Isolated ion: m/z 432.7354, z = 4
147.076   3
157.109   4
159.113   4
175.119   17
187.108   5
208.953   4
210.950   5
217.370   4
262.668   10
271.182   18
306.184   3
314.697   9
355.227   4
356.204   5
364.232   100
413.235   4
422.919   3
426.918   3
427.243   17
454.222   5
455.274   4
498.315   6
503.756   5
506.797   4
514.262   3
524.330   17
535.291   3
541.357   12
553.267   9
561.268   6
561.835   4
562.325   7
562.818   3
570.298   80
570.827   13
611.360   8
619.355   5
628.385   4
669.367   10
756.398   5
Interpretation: no peptide assigned
Observed mass: 1726.912 Da

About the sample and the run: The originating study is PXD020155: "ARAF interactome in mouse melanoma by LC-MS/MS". Source organism: Mus musculus. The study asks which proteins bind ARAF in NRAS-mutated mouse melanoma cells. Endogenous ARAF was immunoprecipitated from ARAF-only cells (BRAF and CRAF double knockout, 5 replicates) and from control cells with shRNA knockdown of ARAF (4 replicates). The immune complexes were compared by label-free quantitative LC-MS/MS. Conditions of this sample: strain: NRAS-mutated mouse melanoma cells; material: cultured melanoma cells; medium: HAM F-12 with 10% fetal bovine serum; extract: anti-ARAF immunoprecipitation, on-bead tryptic digest. Enzyme used for proteolysis: trypsin. Mass spectrometer: Q Exactive HF-X. Fragmentation method: HCD.